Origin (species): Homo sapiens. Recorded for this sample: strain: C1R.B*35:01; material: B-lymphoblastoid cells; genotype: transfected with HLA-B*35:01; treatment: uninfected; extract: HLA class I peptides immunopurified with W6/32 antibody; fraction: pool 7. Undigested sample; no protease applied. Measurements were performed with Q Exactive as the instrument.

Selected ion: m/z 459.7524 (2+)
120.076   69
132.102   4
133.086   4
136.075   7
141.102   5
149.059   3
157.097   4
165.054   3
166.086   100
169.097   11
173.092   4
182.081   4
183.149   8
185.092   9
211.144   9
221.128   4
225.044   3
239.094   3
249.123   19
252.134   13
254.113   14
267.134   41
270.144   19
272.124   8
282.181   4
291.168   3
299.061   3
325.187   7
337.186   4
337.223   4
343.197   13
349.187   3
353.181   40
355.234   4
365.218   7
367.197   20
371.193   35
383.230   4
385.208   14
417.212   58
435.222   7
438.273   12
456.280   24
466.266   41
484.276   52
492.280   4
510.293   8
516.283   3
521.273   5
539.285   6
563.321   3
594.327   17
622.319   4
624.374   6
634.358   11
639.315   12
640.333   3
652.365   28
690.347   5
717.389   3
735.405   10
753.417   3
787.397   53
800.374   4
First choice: IPSSVPATF
ID confidence: 99%
Close rivals: n/a
Mods: none
Mass error: +4.8 ppm
Share of listed intensity explained: 70%
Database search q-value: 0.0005
Stretches of unproven order: I1-P2, P6-A7
Ions assigned:
120.076   69 "n/a"
132.102   4 "n/a"
133.086   4 "n/a"
136.075   7 "n/a"
141.102   5 "internal-PA-28"
149.059   3 "n/a"
157.097   4 "internal-PS-28"
165.054   3 "n/a"
166.086   100 "y1"
169.097   11 "internal-PA"
173.092   4 "internal-AT"
182.081   4 "n/a"
183.149   8 "a2"
185.092   9 "internal-PS"
211.144   9 "b2"
221.128   4 "n/a"
225.044   3 "n/a"
239.094   3 "n/a"
249.123   19 "y2-18"
252.134   13 "internal-PAT-18"
254.113   14 "internal-PSS-18"
267.134   41 "y2"
270.144   19 "internal-PAT"
272.124   8 "internal-PSS"
282.181   4 "n/a"
291.168   3 "n/a"
299.061   3 "n/a"
325.187   7 "n/a"
337.186   4 "n/a"
337.223   4 "n/a"
343.197   13 "n/a"
349.187   3 "n/a"
353.181   40 "n/a"
355.234   4 "n/a"
365.218   7 "n/a"
367.197   20 "b4-18"
371.193   35 "internal-PSSV"
383.230   4 "n/a"
385.208   14 "b4"
417.212   58 "y4-18"
435.222   7 "y4"
438.273   12 "n/a"
456.280   24 "a5"
466.266   41 "b5-18"
484.276   52 "b5"
492.280   4 "n/a"
510.293   8 "n/a"
516.283   3 "y5-18"
521.273   5 "n/a"
539.285   6 "internal-PSSVPA"
563.321   3 "b6-18"
594.327   17 "n/a"
622.319   4 "n/a"
624.374   6 "a7"
634.358   11 "b7-18"
639.315   12 "n/a"
640.333   3 "n/a"
652.365   28 "b7"
690.347   5 "y7-18"
717.389   3 "n/a"
735.405   10 "b8-18"
753.417   3 "b8"
787.397   53 "y8-18"
800.374   4 "n/a"